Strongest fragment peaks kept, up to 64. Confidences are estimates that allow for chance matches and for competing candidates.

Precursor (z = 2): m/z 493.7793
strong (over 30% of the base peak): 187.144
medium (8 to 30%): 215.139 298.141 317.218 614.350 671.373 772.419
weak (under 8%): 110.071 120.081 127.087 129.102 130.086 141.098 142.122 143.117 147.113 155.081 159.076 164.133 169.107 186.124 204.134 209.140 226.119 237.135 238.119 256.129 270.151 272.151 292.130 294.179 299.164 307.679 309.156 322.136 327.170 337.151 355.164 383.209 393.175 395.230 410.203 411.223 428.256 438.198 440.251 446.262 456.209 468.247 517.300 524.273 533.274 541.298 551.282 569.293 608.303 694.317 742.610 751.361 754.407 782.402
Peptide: TITGPAELGK (prob. 99%)
Calculated mass: 985.5444 Da; Precursor error: -0.4 ppm; Explained intensity: 71%; Bonds covered: 8 of 9; Peptide ends: one end was not made by the enzyme; Residues whose order the peaks leave open: T1-I2
Peak identities:
127.087	int GP-CO
129.102	y1-H2O
130.086	y1-NH3
147.113	y1
155.081	int GP
159.076	int TG
186.124	y2-H2O
187.144	a2
204.134	y2
215.139	b2
226.119	int GPA
238.119	int TGP-H2O
256.129	int TGP
298.141	int PAE
299.164	y6-NH3++
307.679	y6++
317.218	y3
355.164	int GPAE
411.223	int PAEL
446.262	y4
468.247	int PAELG
517.300	y5
541.298	b6
614.350	y6
671.373	y7
754.407	y8-H2O
772.419	y8

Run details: organism=Cercospora armoraciae. Experimental condition: material: hyphal exudate droplets; medium: potato dextrose agar; time: 20 days growth. The sample was digested using trypsin. Mass spectrometer used: Orbitrap Fusion Lumos.